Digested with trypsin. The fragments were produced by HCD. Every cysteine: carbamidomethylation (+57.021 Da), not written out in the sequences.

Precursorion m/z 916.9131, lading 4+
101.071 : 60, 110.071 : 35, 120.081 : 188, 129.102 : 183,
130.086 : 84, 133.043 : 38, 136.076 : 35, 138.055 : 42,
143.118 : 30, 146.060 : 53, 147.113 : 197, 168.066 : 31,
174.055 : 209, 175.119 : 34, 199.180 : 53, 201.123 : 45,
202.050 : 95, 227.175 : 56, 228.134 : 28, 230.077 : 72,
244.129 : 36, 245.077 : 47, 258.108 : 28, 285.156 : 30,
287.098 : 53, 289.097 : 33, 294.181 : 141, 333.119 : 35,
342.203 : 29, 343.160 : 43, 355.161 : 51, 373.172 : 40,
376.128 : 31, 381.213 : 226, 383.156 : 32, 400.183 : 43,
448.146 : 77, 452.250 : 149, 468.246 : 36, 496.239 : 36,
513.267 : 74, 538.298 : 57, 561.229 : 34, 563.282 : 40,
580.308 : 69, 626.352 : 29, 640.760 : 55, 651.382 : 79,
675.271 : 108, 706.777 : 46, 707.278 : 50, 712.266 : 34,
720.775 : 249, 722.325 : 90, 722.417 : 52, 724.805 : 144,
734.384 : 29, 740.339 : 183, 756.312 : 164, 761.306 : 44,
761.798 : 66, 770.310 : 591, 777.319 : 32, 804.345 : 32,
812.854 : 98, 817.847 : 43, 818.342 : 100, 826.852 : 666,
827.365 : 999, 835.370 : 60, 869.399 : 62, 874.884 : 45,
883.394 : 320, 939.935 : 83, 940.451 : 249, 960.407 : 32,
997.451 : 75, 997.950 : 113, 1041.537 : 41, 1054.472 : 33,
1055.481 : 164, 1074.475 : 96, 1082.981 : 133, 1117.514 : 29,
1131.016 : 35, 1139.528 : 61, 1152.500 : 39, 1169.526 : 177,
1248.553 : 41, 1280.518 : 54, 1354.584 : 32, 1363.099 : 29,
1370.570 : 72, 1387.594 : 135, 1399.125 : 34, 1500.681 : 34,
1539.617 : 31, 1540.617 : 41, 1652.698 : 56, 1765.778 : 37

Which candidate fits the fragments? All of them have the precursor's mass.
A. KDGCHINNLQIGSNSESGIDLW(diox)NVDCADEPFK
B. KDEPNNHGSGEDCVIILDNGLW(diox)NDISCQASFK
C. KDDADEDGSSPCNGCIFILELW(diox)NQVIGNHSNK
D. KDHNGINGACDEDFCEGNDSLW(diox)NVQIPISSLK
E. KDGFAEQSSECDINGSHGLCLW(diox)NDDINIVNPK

Answer: B
A count of matched b and y ions gives 3 for A, 32 for B, 3 for C, 3 for D and 3 for E.

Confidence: 90%
Marked peaks: 827.365 y7, 826.852 b15^2, 770.310 b14^2, 883.394 b16^2, 940.451 y8, 720.775 b13^2, 381.213 y3, 147.113 y1, 120.081 imm(F), 740.339 y6, 129.102 y1-H2O, 1169.526 y10, 1055.481 y9, 452.250 y4, 294.181 y2, 1387.594 y11, 1082.981 b20^2, 997.950 b18^2 iso1, 818.342 b7-NH3, 1074.475 b20-NH3^2, 722.325 b20^3, 130.086 y1-NH3, 939.935 b17^2, 448.146 internal-W(diox)ND, 997.451 b18^2, 230.077 internal-DN, 1370.570 y11-NH3, 580.308 y5, 761.798 b14-NH3^2, 1139.528 b21^2, 835.370 b7, 101.071 imm(Q), 227.175 internal-II, 1652.698 b15, 640.760 b12^2, 1280.518 b12, 199.180 internal-II-CO, 287.098 internal-DNG, 355.161 b3-H2O, 245.077 internal-DE, 201.123 internal-IS, 874.884 b16-NH3^2, 761.306 b14-H2O^2, 817.847 b15-H2O^2, 400.183 internal-LDNG, 343.160 internal-LDN, 1540.617 b14 iso1, 1248.553 b22^2, 373.172 b3, 563.282 y5-NH3, 1152.500 y10-NH3, 133.043 imm(C(cam)), 1765.778 b16, 244.129 b2, 110.071 imm(H), 1131.016 b21-NH3^2, 333.119 internal-W(diox)N, 561.229 internal-LW(diox)ND, 712.266 b13-NH3^2, 1500.681 y12, 289.097 internal-CQ, 1054.472 b19^2, 1354.584 b24-NH3^2, 376.128 internal-SCQ, 1539.617 b14, 285.156 internal-NGL, 342.203 internal-ILD, 1363.099 b24^2